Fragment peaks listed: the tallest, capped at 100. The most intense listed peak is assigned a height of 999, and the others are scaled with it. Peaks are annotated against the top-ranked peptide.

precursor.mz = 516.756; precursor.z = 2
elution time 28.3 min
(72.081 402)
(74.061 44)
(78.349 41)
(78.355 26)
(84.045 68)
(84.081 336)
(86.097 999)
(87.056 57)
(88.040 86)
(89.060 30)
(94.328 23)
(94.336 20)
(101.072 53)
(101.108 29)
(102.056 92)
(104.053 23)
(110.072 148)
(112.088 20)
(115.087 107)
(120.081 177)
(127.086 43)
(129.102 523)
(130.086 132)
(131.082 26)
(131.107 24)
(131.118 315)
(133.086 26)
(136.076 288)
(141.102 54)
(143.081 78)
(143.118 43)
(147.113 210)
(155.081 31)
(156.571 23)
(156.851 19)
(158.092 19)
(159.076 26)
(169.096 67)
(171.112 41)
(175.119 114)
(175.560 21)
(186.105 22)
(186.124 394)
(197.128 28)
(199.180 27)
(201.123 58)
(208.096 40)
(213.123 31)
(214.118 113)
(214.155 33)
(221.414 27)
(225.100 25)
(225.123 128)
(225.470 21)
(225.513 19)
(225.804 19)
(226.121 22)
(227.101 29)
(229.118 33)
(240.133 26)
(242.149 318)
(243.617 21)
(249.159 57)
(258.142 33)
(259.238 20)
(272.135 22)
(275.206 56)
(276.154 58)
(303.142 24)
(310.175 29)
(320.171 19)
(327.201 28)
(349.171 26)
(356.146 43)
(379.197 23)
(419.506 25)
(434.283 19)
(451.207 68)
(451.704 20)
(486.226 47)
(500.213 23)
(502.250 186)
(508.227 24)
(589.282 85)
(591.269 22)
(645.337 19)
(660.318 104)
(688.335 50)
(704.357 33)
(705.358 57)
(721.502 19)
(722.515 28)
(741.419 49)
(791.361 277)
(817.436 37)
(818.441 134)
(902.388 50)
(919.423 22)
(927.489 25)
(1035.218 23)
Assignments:
147.11	y(1)
276.15	y(2)
502.25	y(4)
589.28	y(5)
660.32	y(6)
791.36	y(7)
919.42	y(8)
242.15	b(2)
129.10	y(1)-18
130.09	y(1)-17
258.14	y(2)-18
902.39	y(8)-17
451.21	y(8)-18^2
451.70	y(8)-17^2
225.12	b(2)-17
214.16	a(2)
356.15	internal-PEE
84.05	immonium E-18
84.08	immonium K-17
86.10	immonium L/I
101.07	immonium Q
101.11	immonium K
102.06	immonium E
104.05	immonium M
Leading candidate: LQMASPEEK, probability 0.99
Modifications: none
Molecular formula: C43H73N11O16S
Matched intensity: 47%
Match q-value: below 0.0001
Order taken from the database: P6-E7
Another precursor seems to contribute: NVLLNNSEK, charge 2, m/z 515.78; its peaks: b(2) 214.12, b(3) 327.20, y(5) 591.27, y(6) 704.36, y(7) 817.44

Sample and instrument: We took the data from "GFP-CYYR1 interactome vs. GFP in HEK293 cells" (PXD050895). The sample analysed here came from Homo sapiens. Sample details: strain: HEK293; material: cell lysate; extract: GFP-Trap affinity pull-down. Enzymatic digestion was performed using trypsin. Which instrument and fragmentation? Q Exactive HF-X and HCD.